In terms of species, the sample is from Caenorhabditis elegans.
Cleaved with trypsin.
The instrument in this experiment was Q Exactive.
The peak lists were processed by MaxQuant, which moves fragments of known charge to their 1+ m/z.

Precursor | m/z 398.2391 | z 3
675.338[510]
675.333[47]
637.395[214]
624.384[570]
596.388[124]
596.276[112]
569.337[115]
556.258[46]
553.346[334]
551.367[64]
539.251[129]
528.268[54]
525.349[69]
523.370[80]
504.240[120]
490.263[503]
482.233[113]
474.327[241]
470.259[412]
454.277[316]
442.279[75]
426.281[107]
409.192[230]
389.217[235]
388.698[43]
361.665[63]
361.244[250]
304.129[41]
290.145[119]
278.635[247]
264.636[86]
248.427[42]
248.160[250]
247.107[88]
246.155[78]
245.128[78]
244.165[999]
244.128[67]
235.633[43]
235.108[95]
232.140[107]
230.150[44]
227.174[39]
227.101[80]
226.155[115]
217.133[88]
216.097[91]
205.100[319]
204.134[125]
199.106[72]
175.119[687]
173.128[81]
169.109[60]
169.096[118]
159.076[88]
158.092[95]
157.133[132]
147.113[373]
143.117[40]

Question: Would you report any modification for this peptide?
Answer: The answer is no.

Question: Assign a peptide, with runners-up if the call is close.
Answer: SRPIVAVPEPK
Chance of being right: 99%

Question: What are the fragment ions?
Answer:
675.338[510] [?]
675.333[47] [?]
637.395[214] [?]
624.384[570] [b(6)]
596.388[124] [a(6)]
596.276[112] [?]
569.337[115] [?]
556.258[46] [?]
553.346[334] [b(5)]
551.367[64] [?]
539.251[129] [?]
528.268[54] [?]
525.349[69] [a(5)]
523.370[80] [?]
504.240[120] [?]
490.263[503] [?]
482.233[113] [?]
474.327[241] [?]
470.259[412] [y(4)]
454.277[316] [b(4)]
442.279[75] [?]
426.281[107] [a(4)]
409.192[230] [?]
389.217[235] [?]
388.698[43] [?]
361.665[63] [?]
361.244[250] [?]
304.129[41] [?]
290.145[119] [?]
278.635[247] [?]
264.636[86] [?]
248.427[42] [?]
248.160[250] [?]
247.107[88] [?]
246.155[78] [?]
245.128[78] [?]
244.165[999] [y(2)]
244.128[67] [?]
235.633[43] [y(4)^2]
235.108[95] [?]
232.140[107] [?]
230.150[44] [?]
227.174[39] [?]
227.101[80] [?]
226.155[115] [y(2)-18]
217.133[88] [?]
216.097[91] [?]
205.100[319] [?]
204.134[125] [?]
199.106[72] [?]
175.119[687] [?]
173.128[81] [?]
169.109[60] [?]
169.096[118] [?]
159.076[88] [?]
158.092[95] [?]
157.133[132] [?]
147.113[373] [y(1)]
143.117[40] [?]

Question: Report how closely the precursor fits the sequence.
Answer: The deviation from the calculated m/z of 398.2398 is -1.7 ppm.